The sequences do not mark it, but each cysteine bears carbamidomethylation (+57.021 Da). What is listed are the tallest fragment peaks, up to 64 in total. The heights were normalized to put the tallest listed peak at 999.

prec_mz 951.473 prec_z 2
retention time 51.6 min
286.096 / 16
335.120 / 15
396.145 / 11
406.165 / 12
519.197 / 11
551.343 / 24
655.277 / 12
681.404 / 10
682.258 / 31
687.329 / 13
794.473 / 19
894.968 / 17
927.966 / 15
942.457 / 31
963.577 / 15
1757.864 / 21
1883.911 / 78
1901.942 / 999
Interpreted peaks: 963.577 -> y8, 519.197 -> b5, 682.258 -> b6, 942.457 -> precursor-H2O²⁺, 1901.942 -> precursor
Best hit: DTSTNYQEGLLELYKK
Match probability: 60%
Observed mass: 1900.931 Da

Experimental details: The enzyme used for digestion was trypsin.